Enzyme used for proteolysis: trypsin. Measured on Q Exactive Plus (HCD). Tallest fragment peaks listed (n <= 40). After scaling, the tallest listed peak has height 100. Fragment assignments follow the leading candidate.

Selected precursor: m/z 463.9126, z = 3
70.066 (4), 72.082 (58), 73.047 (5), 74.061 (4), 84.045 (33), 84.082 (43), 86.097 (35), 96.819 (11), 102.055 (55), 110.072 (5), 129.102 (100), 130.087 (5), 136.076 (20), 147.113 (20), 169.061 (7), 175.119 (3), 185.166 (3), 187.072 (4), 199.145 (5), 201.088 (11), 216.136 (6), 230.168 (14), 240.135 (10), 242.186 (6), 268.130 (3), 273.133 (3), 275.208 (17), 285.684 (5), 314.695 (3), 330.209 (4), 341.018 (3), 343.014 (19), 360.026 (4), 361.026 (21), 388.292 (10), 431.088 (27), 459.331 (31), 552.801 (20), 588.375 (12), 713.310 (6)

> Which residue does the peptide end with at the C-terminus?
K, lysine.

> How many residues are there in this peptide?
Residues: 13.

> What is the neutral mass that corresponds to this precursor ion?
The neutral mass is 1388.716 Da, from (m/z − 1.00728) × 3.

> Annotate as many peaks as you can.
imm(V) = 72.082 | y_1++ = 74.061 | imm(E-H2O) = 84.045 | imm(K-NH3) = 84.082 | imm(L/I) = 86.097 | a_1 = 102.055 | y_1-H2O = 129.102 | y_1-NH3 = 130.087 | y_1 = 147.113 | b_2-H2O = 169.061 | b_2 = 187.072 | internal-AE = 201.088 | internal-SK = 216.136 | y_4++ = 230.168 | internal-LK = 242.186 | b_3-H2O = 268.130 | y_2 = 275.208 | y_5-H2O++ = 285.684 | y_6++ = 330.209 | y_3 = 388.292 | y_4 = 459.331 | y_10++ = 552.801 | y_5 = 588.375 | b_7-H2O = 713.310

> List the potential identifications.
1) EGVSKDDAEALKK (confidence 0.99)

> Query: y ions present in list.
y1, y2, y3, y4, y5, y6 and y10.